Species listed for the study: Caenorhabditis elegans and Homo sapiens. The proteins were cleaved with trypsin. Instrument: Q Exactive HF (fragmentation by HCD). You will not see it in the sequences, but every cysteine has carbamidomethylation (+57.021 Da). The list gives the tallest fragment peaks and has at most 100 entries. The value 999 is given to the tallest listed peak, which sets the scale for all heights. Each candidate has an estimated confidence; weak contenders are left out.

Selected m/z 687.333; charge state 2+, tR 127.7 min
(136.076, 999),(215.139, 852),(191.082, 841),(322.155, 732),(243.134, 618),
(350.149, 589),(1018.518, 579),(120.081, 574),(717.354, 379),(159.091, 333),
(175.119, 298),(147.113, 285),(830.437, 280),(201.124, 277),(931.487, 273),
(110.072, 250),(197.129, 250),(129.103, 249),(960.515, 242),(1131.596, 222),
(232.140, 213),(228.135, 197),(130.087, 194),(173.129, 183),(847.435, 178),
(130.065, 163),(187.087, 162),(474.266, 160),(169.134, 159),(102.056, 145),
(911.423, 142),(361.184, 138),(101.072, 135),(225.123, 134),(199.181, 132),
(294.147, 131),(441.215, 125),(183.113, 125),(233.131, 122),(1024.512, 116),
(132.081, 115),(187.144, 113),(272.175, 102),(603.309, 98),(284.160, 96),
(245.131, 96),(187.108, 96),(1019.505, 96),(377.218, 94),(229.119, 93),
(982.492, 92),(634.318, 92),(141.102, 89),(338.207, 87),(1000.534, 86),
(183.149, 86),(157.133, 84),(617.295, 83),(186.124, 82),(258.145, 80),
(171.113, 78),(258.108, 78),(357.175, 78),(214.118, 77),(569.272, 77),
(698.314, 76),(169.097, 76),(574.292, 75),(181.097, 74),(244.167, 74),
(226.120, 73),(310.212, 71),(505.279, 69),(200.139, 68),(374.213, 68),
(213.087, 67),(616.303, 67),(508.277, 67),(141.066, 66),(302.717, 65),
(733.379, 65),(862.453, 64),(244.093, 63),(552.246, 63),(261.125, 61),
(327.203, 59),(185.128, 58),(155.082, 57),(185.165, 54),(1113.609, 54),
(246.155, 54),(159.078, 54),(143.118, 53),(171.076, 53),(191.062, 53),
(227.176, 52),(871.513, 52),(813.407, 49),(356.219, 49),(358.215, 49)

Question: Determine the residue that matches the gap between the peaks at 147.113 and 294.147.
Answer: Between the peaks lies a gap of 147.034, matching methionine (M) with oxidation, for which the residue mass is 147.035.

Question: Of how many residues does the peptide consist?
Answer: 10 amino acid residues.

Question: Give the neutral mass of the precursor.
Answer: Mass (neutral) 1372.651 Da, computed as (m/z − 1.00728) × 2.

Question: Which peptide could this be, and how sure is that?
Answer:
* YWINVEQFM[+15.9949]K (confident, 99%)

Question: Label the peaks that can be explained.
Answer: immonium Q = 101.072 | immonium E = 102.056 | immonium F = 120.081 | y(1)-H2O = 129.103 | y(1)-NH3 = 130.087 | immonium Y = 136.076 | y(1) = 147.113 | immonium W = 159.091 | y(2) = 294.147 | a(2) = 322.155 | INV internal = 327.203 | b(2) = 350.149 | VEQ internal = 357.175 | y(3)-CH4SO = 377.218 | y(3) = 441.215 | y(4)-CH4SO = 505.279 | y(4)-NH3 = 552.246 | y(4) = 569.272 | y(5)-CH4SO = 634.318 | y(5) = 698.314 | y(7) = 911.423 | y(8)-CH4SO = 960.515 | y(8) = 1024.512
Probable second peptide in the scan: ELLSTLNELEGR (2+, m/z 687.37): y(1) = 175.119 | y(2) = 232.140 | b(2) = 243.134 | b(3) = 356.219 | y(3) = 361.184 | y(4) = 474.266 | y(5) = 603.309 | y(6) = 717.354 | y(7) = 830.437 | y(8) = 931.487 | y(9) = 1018.518 | y(10) = 1131.596